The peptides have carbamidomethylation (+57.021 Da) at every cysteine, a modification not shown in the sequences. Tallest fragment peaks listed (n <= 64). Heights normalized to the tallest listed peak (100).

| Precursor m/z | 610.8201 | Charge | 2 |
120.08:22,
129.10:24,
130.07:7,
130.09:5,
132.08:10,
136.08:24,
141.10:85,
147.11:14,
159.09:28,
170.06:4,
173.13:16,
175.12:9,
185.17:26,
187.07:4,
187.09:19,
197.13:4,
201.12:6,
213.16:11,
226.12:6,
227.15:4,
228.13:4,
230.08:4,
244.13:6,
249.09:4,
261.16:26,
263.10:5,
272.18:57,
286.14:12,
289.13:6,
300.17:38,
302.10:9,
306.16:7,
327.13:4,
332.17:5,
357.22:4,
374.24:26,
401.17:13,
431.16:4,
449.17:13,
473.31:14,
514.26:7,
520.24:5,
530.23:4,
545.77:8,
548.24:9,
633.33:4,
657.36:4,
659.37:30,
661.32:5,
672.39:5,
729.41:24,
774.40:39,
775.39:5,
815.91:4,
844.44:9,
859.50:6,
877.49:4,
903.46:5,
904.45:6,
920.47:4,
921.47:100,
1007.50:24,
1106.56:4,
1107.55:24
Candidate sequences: unknown

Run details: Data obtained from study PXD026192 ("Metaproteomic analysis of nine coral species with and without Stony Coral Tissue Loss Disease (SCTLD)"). Sample conditions: organism: Pseudodiploria clivosa; material: coral nubbin (tissue with skeleton). For digestion, trypsin was used. The data come from Orbitrap Fusion Lumos.